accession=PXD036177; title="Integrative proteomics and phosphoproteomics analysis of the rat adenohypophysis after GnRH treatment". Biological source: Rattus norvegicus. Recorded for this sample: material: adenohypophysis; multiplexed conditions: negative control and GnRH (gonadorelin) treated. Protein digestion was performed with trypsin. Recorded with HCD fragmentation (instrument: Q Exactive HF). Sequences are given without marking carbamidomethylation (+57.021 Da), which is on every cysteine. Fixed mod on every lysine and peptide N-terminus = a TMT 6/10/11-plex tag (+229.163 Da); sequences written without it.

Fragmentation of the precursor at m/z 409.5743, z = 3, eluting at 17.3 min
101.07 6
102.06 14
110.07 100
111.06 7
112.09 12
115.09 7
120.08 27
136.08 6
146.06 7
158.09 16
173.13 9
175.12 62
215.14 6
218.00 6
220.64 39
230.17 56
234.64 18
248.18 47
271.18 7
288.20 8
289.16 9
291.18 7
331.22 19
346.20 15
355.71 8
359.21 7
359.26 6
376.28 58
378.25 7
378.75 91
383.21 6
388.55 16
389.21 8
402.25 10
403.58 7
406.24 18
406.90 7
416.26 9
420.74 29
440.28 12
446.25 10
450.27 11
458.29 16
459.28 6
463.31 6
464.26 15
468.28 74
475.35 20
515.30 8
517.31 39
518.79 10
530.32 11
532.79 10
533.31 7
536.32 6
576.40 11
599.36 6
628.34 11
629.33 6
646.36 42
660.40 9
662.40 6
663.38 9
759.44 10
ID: THLETQLR [0.99]
Formula: C50[13C]4H92N15[15N]O16
Calculated monoisotopic mass: 1225.6982 Da
Taxon: Rattus norvegicus
Order taken from the database: none
Fragment annotation: 101.07 = Imm-Q | 102.06 = Imm-E | 110.07 = Imm-H | 112.09 = Imm-R-NH3 | 158.09 = y1-NH3 | 175.12 = y1 | 230.17 = cleaved tag | 234.64 = b2++ | 271.18 = y2-NH3 | 288.20 = y2 | 291.18 = b3++ | 331.22 = b1 | 355.71 = b4++ | 403.58 = precursor-H2O+++ | 416.26 = y3 | 440.28 = a2 | 450.27 = b2-H2O | 468.28 = b2 | 517.31 = y4 | 628.34 = y5-H2O | 629.33 = y5-NH3 | 646.36 = y5 | 759.44 = y6